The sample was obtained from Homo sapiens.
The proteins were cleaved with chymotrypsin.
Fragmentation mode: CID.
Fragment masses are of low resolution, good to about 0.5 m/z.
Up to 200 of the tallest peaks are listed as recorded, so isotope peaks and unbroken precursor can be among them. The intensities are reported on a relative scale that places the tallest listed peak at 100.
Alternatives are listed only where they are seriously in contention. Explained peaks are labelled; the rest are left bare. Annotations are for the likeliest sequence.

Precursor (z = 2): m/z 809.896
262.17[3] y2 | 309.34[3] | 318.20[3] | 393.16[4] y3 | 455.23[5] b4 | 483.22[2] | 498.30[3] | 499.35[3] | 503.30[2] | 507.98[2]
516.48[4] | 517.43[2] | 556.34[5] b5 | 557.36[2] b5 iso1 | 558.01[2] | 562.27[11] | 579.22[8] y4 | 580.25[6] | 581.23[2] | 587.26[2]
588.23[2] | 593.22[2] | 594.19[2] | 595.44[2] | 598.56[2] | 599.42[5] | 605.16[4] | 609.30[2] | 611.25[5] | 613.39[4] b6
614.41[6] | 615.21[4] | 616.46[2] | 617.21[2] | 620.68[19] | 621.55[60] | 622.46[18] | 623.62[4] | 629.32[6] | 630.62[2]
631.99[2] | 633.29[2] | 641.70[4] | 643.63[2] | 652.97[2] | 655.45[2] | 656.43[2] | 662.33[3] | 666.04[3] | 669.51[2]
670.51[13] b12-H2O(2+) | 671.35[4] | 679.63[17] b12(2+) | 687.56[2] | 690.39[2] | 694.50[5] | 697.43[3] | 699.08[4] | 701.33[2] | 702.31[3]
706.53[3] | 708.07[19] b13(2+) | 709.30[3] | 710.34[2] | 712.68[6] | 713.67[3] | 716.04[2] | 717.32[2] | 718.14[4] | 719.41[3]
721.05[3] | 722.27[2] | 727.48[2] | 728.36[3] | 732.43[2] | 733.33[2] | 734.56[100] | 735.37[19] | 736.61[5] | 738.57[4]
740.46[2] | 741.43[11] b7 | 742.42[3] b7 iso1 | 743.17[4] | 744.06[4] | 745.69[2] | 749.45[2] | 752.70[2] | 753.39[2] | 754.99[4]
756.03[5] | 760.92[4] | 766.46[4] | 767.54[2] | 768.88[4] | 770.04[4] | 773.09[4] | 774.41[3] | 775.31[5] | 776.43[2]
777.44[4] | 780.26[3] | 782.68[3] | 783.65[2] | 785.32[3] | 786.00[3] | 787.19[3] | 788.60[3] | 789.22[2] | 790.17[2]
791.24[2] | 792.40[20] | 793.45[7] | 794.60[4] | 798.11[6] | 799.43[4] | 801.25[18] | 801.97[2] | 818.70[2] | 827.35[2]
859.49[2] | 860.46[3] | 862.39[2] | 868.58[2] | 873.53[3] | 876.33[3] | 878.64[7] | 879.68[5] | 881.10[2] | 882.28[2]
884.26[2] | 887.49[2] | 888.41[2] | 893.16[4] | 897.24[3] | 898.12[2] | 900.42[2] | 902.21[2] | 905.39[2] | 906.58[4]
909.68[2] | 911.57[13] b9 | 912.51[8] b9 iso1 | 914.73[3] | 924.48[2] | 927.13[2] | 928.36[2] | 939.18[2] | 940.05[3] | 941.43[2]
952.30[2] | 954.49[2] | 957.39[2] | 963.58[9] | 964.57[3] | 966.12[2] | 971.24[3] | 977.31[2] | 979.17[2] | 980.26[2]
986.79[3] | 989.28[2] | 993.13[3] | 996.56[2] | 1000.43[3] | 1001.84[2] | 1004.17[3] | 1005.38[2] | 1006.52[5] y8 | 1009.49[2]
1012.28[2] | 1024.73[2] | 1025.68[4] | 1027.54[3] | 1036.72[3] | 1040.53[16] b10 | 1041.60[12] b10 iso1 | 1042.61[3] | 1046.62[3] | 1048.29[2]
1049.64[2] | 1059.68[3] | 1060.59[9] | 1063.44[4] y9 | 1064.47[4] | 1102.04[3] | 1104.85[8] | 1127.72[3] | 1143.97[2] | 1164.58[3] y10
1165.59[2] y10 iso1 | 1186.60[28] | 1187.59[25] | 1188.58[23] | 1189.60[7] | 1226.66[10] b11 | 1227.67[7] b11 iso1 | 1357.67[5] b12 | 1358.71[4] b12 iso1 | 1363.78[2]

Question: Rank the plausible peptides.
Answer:
* VRQATGQGLEWMGW	confident

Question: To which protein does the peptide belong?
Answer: Immunoglobulin heavy variable 1-8 (IGHV1-8, P0DP01), residues 56 to 69.